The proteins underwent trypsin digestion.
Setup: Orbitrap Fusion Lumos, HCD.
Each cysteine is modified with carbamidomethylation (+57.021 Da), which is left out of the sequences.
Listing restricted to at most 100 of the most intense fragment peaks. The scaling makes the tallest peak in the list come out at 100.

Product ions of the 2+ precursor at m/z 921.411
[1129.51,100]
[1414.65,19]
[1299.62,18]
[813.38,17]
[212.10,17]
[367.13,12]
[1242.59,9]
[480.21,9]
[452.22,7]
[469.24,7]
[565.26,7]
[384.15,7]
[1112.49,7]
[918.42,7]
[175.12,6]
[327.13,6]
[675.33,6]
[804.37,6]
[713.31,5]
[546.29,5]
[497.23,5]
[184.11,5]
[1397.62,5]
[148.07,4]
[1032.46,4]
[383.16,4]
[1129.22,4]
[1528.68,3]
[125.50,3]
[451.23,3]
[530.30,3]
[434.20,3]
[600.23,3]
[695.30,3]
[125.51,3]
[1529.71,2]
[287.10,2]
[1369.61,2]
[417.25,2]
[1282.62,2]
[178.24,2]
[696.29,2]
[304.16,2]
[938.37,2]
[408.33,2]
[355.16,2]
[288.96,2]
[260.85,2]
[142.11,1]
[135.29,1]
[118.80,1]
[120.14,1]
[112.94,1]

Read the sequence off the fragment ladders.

Converting the precursor at m/z 921.411 (2+) to neutral mass gives 1840.807 Da.

y ions, from the C-terminus, starting at water plus a proton (19.018):
y1 175.12: +156.10 = R
y2 304.16: +129.04 = E
y3 417.25: +113.09 = L/I
y4 546.29: +129.04 = E
y5 675.33: +129.04 = E
y6 804.37: +129.04 = E
y7 918.42: +114.05 = N
y8 1032.46: +114.04 = N
y9 1129.51: +97.05 = P
y10 1242.59: +113.08 = L/I
y11 1299.62: +57.03 = G
y12 1414.65: +115.03 = a mass that would fit D
y13 1528.68: +114.03 = N
Difference between MH+ and the last y ion: 313.13 = a gap, not read here

b ions in order from the N-terminus, measured from a proton (1.007):
b? 600.23: +599.22 = a gap, not read here
b? 713.31: +113.08 = L/I

What the steps support is {313.13}N{115.03}GLPNNEEELER; they leave the rest open. L is written for L/I.

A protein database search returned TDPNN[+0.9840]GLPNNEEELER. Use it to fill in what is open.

The gap of 313.13 is TDP, calculated 313.127.
The gap of 115.03 is N[+0.9840], calculated 115.027.
The peptide's calculated mass is 1840.808 Da.

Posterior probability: 0.99
Fragment annotation: 1129.51 y9, 1414.65 y12, 1299.62 y11, 813.38 y14^2+, 212.10 PN internal, 1242.59 y10, 565.26 y9^2+, 384.15 PNN[+0.9840]G internal, 1112.49 y9-NH3, 918.42 y7, 175.12 y1, 327.13 DPN internal, 675.33 y5, 804.37 y6, 713.31 b7, 546.29 y4, 497.23 PNN[+0.9840]GL internal, 184.11 PN-CO internal, 1397.62 y12-NH3, 1032.46 y8, 1528.68 y13, 600.23 b6, 695.30 b7-H2O, 287.10 NN[+0.9840]G internal, 417.25 y3, 696.29 b7-NH3, 304.16 y2